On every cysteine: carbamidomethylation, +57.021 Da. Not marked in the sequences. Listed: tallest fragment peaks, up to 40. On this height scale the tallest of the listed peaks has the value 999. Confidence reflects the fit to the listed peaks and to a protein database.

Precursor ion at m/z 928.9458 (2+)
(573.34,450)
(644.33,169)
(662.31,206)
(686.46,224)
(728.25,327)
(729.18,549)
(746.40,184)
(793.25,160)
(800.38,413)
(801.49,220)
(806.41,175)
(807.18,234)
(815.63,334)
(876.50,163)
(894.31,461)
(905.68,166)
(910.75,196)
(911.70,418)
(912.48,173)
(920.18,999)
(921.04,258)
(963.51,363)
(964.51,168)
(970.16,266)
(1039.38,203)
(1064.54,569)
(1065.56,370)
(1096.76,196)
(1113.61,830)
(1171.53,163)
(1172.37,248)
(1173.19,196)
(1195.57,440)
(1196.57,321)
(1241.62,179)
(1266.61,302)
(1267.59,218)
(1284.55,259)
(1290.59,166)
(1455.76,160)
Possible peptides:
#1 NIM(+15.99)DTAMTYNLGLDLR, probability 0.99
PTMs: oxidation on M3
Chemical formula: C78H129N21O27S2
Monoisotopic mass: 1855.8808 Da
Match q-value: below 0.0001
Order not fixed by the main ion series: N1-I2, M3-T5, G12-R16
Peaks accounted for: 573.34 y5, 644.33 b6-H2O, 662.31 b6, 686.46 y6, 793.25 b7, 800.38 y7, 801.49 y7 iso1, 806.41 y14-H2O 2+, 815.63 y14 2+, 894.31 b8, 920.18 parent-H2O 2+, 963.51 y8, 964.51 y8 iso1, 1039.38 b9-H2O, 1064.54 y9, 1065.56 y9 iso1, 1171.53 b10, 1195.57 y10, 1196.57 y10 iso1, 1266.61 y11, 1267.59 y11 iso1, 1284.55 b11

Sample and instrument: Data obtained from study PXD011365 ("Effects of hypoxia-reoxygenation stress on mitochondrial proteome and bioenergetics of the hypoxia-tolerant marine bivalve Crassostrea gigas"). The biological source of the sample is Magallana gigas. Experimental condition: material: gill mitochondria; extract: phosphoprotein-enriched mitochondrial proteins. Digestion: trypsin. Fragments were measured at unit resolution, so match them within 0.5 m/z.